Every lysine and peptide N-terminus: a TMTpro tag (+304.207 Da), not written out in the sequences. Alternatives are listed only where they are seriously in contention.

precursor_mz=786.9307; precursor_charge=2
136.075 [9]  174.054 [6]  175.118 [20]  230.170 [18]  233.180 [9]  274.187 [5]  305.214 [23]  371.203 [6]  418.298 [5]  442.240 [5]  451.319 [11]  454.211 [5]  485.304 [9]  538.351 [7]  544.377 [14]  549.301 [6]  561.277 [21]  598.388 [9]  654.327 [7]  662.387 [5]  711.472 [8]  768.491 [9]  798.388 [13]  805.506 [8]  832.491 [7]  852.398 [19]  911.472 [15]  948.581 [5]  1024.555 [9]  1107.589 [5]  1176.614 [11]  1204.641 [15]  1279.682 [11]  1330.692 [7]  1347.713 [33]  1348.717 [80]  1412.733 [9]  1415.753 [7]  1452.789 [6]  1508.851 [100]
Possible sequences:
- PM(+15.99)ILGYW(+3.99)NVR (70%)
- P(+15.99)MILGYW(+3.99)NVR (20%)
The fragments leave the site open.
Precursor neutral mass: 1571.847 Da
Peak labels for the leading candidate:
mz,ion
175.118,y1
274.187,y2
798.388,y6
911.472,y7
1024.555,y8
549.301,b2
662.387,b3
832.491,b5
371.203,y3-17
561.277,y4-17
1107.589,y9-64
485.304,b2-64
598.388,b3-64
711.472,b4-64
768.491,b5-64
136.075,imm. Y
305.214,whole tag

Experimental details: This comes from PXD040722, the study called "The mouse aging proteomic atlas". The analysed material came from Mus musculus. Sample details: strain: C57BL/6J; genotype: wild type; mixed in run: ages 6, 15, 24 and 30 months. The digest was prepared with trypsin. Source instrument: Orbitrap Fusion Lumos.